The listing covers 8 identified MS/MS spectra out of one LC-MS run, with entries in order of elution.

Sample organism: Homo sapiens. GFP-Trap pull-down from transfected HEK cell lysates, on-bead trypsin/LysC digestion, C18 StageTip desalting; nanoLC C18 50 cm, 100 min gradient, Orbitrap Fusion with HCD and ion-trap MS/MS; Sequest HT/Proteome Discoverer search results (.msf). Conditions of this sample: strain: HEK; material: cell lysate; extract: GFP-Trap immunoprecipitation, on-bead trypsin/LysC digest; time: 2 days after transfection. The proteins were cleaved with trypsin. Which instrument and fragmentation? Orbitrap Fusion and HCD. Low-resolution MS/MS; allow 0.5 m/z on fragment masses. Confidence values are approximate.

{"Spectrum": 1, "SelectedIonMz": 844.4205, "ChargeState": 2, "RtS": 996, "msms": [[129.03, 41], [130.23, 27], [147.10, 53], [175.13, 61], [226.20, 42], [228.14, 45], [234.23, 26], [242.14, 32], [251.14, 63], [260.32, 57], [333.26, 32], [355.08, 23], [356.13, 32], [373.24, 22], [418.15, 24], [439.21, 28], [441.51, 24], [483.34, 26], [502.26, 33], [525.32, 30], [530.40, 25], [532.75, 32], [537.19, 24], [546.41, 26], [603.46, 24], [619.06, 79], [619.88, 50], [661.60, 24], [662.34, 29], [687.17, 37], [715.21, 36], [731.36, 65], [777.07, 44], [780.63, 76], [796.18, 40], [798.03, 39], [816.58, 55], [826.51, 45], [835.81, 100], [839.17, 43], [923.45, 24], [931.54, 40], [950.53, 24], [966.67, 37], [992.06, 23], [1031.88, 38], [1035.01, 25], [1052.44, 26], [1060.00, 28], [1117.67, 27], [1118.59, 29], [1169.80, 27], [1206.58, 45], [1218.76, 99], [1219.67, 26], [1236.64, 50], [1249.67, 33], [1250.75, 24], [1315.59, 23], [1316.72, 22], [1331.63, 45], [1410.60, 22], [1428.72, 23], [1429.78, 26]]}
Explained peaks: y1 at 147.10; y2 at 260.32; y3 at 373.24; y4 at 502.26; y11 at 1249.67; y14++ at 780.63; b2 at 226.20; b4 at 439.21; b12 at 1315.59; b13 at 1428.72; y2-H2O at 242.14; b13-H2O at 1410.60; precursor-H2O++ at 835.81; y11 M+1 at 1250.75; b12 M+1 at 1316.72; b13 M+1 at 1429.78
Suggested sequence: KPNVGCQQDSEELLK
Estimated confidence: 0.90

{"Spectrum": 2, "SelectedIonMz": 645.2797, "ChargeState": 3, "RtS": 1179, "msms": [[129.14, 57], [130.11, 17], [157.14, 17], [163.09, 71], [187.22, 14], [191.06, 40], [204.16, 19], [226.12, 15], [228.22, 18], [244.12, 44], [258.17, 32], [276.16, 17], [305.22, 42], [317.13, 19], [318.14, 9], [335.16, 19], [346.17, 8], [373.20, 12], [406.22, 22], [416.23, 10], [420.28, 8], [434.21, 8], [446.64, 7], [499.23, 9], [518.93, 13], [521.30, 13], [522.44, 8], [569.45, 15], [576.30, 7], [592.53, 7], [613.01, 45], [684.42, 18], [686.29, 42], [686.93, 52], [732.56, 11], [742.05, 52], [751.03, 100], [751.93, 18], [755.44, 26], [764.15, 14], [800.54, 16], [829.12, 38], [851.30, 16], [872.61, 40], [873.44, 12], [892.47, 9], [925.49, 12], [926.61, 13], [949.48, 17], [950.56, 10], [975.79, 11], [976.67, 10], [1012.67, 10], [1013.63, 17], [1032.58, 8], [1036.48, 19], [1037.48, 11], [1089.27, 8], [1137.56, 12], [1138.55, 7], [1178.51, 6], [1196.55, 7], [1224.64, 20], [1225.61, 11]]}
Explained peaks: y2 at 204.16; y3 at 305.22; y4 at 420.28; y5 at 521.30; y6 at 684.42; y7 at 755.44; y8 at 892.47; y8++ at 446.64; y9 at 949.48; y10 at 1036.48; y10++ at 518.93; y11 at 1137.56; y11++ at 569.45; y12 at 1224.64; y12++ at 613.01; y13++ at 686.29; y14++ at 751.03; y15++ at 800.54; y16++ at 829.12; y17++ at 872.61; b2 at 191.06; b4 at 335.16; b5 at 434.21; y1-H2O at 129.14; y14-H2O++ at 742.05; b4-H2O at 317.13; b5-H2O at 416.23; a2 at 163.09; a5 at 406.22; y9 M+1 at 950.56; y10 M+1 at 1037.48; y11 M+1 at 1138.55; y12 M+1 at 1225.61
Suggested sequence: SCSGVEFSTSGHAYTDTGK
Estimated confidence: 0.90

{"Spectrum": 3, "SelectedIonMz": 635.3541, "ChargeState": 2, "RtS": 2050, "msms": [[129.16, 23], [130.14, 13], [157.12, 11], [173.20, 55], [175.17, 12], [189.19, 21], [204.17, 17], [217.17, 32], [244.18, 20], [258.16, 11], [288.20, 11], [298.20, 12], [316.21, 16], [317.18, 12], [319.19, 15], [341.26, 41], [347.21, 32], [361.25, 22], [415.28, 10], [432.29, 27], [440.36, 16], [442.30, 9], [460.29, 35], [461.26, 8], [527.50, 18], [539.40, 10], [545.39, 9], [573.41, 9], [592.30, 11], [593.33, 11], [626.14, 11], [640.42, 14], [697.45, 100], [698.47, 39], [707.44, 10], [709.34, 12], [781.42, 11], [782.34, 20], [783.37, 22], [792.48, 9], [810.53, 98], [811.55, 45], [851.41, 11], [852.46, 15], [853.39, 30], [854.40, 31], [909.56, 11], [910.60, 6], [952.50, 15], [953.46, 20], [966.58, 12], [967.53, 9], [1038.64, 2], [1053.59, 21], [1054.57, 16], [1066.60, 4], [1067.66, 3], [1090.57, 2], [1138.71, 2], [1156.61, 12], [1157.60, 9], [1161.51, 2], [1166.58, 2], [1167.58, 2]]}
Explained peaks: y2 at 204.17; y3 at 341.26; y4 at 440.36; y5 at 539.40; y6 at 640.42; y7 at 697.45; y8 at 810.53; y9 at 909.56; y10 at 966.58; y11 at 1053.59; y11++ at 527.50; y12 at 1156.61; b2 at 217.17; b4 at 361.25; b5 at 460.29; b6 at 573.41; b11 at 1066.60; y1-H2O at 129.16; y12-H2O at 1138.71; b5-H2O at 442.30; a2 at 189.19; a5 at 432.29; a6 at 545.39; a11 at 1038.64; b5 M+1 at 461.26; y7 M+1 at 698.47; y8 M+1 at 811.55; y9 M+1 at 910.60; y10 M+1 at 967.53; y11 M+1 at 1054.57; y12 M+1 at 1157.60
Suggested sequence: LCSGVLGTVVHGK
Estimated confidence: 0.90

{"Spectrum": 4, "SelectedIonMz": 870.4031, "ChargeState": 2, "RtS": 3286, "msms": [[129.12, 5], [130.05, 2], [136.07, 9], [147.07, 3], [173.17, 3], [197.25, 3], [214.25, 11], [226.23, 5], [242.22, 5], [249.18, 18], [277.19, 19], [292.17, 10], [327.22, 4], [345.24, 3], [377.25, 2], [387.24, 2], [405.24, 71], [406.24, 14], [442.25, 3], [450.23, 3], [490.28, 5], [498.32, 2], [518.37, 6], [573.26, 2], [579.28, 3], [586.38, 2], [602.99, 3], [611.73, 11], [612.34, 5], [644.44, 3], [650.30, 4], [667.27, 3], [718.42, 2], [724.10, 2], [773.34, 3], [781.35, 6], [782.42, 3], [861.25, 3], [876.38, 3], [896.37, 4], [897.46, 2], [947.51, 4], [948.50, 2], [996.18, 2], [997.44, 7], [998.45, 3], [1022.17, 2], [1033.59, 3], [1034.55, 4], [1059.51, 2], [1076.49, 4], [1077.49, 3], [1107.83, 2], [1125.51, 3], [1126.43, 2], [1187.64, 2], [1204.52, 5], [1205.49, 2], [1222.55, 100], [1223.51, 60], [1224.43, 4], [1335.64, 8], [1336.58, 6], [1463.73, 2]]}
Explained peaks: y1 at 147.07; y4 at 450.23; y5 at 579.28; y6 at 650.30; y7 at 781.35; y8 at 896.37; y9 at 997.44; y10 at 1125.51; y11 at 1222.55; y11++ at 611.73; y12 at 1335.64; y13 at 1463.73; b2 at 277.19; b3 at 405.24; b4 at 518.37; y1-H2O at 129.12; y11-H2O at 1204.52; b3-H2O at 387.24; a2 at 249.18; a3 at 377.25; Y immonium at 136.07; b3 M+1 at 406.24; y7 M+1 at 782.42; y8 M+1 at 897.46; y9 M+1 at 998.45; y10 M+1 at 1126.43; y11 M+1 at 1223.51; y12 M+1 at 1336.58
Suggested sequence: LYQIPQTDMAECAEK
Estimated confidence: 0.90

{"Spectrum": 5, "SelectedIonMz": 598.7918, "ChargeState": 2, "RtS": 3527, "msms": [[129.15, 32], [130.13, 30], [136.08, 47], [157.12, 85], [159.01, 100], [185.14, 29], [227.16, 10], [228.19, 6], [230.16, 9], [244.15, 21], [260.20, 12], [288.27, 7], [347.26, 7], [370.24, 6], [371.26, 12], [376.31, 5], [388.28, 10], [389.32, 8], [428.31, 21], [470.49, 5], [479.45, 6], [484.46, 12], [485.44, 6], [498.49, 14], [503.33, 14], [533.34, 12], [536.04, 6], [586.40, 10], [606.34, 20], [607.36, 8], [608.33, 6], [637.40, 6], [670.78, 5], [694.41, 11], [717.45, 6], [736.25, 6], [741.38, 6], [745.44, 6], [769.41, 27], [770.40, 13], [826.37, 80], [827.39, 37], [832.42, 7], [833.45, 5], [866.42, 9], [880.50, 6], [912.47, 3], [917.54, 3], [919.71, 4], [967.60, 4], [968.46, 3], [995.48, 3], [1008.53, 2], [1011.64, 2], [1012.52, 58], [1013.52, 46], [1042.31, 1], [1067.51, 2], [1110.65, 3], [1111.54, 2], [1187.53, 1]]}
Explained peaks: y2 at 260.20; y3 at 388.28; y4 at 503.33; y5 at 606.34; y6 at 769.41; y7 at 826.37; y8 at 1012.52; b2 at 185.14; b3 at 371.26; b4 at 428.31; b6 at 694.41; y1-H2O at 129.15; y3-H2O at 370.24; y6-H2O++ at 376.31; y8-NH3 at 995.48; a2 at 157.12; Y immonium at 136.08; W immonium at 159.01; y5 M+1 at 607.36; y6 M+1 at 770.40; y7 M+1 at 827.39; y8 M+1 at 1013.52
Suggested sequence: AIWGYCDQLK
Estimated confidence: 0.90

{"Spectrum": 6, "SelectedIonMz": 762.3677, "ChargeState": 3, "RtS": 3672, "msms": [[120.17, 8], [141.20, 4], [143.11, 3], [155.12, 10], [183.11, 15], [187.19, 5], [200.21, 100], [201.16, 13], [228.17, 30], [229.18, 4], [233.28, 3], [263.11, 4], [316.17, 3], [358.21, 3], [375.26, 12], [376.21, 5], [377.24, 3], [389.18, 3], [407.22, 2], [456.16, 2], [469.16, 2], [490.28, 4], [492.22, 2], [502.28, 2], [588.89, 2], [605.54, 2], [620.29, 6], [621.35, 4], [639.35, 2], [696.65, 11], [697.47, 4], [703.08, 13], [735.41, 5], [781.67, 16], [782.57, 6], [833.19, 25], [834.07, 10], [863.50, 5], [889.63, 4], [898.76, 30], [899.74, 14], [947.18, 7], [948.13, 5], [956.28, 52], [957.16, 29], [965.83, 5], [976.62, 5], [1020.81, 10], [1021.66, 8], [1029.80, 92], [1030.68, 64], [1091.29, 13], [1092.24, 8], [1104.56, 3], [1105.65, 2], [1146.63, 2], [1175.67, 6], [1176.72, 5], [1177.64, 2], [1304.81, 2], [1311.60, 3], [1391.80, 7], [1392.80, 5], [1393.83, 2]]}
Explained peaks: y5 at 620.29; y6 at 735.41; y7 at 863.50; y8 at 976.62; y9 at 1104.56; y10 at 1175.67; y11 at 1304.81; y12 at 1391.80; y12++ at 696.65; y14++ at 781.67; y15++ at 833.19; y16++ at 898.76; y17++ at 956.28; y18++ at 1029.80; b2 at 228.17; b3 at 375.26; b4 at 490.28; b5 at 621.35; y16-H2O++ at 889.63; y17-H2O++ at 947.18; y18-H2O++ at 1020.81; b3-NH3 at 358.21; b13-H2O++ at 703.08; a2 at 200.21; F immonium at 120.17; y9 M+1 at 1105.65; y10 M+1 at 1176.72; y12 M+1 at 1392.80
Suggested sequence: NLFDMCGISEAQLKDRETSK
Estimated confidence: 0.90

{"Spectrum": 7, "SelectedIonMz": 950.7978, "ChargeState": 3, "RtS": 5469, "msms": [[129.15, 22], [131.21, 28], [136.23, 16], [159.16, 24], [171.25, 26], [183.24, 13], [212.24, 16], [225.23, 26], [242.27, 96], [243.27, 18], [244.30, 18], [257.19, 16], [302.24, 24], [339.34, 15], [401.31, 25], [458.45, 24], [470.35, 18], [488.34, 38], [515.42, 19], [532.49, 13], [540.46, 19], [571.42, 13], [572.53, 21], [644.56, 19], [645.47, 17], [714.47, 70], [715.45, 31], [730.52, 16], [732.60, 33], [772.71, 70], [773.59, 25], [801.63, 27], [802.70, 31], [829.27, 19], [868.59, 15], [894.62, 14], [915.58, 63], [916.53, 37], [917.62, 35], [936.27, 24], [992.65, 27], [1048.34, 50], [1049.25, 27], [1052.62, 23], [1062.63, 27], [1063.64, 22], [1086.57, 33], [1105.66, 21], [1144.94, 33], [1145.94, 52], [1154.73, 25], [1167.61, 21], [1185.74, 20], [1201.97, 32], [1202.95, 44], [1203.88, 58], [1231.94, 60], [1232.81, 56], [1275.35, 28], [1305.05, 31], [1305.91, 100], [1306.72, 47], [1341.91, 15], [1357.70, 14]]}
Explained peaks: y6 at 644.56; y10 at 992.65; y11 at 1105.66; y13 at 1357.70; y19++ at 1048.34; y21++ at 1154.73; y22++ at 1202.95; y23++ at 1231.94; y24++ at 1305.05; b2 at 242.27; y22+++ or y8 at 802.70
Suggested sequence: IQFGPNVNFVFETHDLSCASPATISR
Estimated confidence: 0.90

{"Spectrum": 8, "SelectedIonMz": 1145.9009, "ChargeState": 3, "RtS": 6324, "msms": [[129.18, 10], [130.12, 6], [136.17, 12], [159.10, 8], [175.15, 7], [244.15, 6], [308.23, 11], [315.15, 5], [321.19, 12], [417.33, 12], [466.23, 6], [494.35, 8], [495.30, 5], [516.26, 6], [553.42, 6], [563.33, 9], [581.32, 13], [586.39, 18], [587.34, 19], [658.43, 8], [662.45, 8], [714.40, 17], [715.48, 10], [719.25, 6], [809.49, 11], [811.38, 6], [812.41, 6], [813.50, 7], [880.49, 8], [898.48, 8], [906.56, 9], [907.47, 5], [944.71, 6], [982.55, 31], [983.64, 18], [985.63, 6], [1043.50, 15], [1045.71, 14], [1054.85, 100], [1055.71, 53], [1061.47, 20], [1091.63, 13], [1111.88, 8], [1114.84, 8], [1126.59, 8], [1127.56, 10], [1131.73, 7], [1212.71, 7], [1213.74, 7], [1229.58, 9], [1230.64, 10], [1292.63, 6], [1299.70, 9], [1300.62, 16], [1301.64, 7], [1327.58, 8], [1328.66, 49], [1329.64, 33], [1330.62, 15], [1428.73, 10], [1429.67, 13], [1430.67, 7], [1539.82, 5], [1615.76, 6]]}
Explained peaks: y1 at 175.15; y3 at 417.33; y4 at 516.26; y5 at 587.34; y6 at 658.43; y9 at 982.55; y11 at 1212.71; y12 at 1299.70; y13 at 1428.73; y19++ at 1054.85; b5 at 581.32; b7 at 811.38; b8 at 898.48; b9 at 1061.47; b11 at 1229.58; b12 at 1328.66; y19-H2O++ at 1045.71; b5-H2O at 563.33; b8-H2O at 880.49; b9-H2O at 1043.50; b15-H2O++ at 809.49; a12 at 1300.62; Y immonium at 136.17; W immonium at 159.10; y9 M+1 at 983.64; b12 M+1 at 1329.64
Suggested sequence: IHCNITESYPAVPPIWSVESDDPNLAAVLER
Estimated confidence: 0.90